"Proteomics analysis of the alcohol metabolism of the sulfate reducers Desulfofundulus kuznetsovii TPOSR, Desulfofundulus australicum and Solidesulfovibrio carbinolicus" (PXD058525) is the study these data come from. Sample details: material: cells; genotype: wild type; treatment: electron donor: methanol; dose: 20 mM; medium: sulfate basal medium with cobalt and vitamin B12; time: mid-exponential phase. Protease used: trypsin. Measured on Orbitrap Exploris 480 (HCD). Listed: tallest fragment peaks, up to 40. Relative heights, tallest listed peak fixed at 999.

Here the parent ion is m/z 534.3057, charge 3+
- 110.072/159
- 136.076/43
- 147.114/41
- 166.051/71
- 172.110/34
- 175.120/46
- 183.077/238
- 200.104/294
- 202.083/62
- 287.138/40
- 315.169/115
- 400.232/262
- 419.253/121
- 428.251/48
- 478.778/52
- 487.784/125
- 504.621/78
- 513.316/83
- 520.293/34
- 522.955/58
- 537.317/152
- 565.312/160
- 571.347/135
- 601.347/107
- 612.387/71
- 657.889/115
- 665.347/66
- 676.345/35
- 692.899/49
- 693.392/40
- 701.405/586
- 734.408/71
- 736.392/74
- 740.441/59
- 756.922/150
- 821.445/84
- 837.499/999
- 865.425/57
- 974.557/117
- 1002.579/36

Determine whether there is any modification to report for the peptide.
None to report.

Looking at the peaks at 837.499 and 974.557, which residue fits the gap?
Gap: 137.058 | Match: histidine (H) | Residue mass: 137.059

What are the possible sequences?
AQSLNLHPQVIPAGR (0.99)

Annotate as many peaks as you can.
110.07 = Imm-H | 172.11 = a2 | 175.12 = y1 | 183.08 = b2-NH3 | 200.10 = b2 | 287.14 = b3 | 315.17 = int SLN | 400.23 = y4 | 419.25 = y8 2+ | 428.25 = int SLNL | 487.78 = y9 2+ | 513.32 = y5 | 601.35 = b11 2+ | 612.39 = y6 | 657.89 = y12 2+ | 701.41 = y13 2+ | 740.44 = y7 | 756.92 = y14-NH3 2+ | 837.50 = y8 | 974.56 = y9

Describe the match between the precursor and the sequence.
The mass error is +6.7 ppm, as the calculated m/z is 534.3021.

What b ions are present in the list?
b2, b3 and b11.

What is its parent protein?
Nucleotide sugar dehydrogenase (C3Y92_04080, A0A4V0YQI9, Solidesulfovibrio carbinolicus), residues 277 to 291.

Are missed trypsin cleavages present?
Count: 0.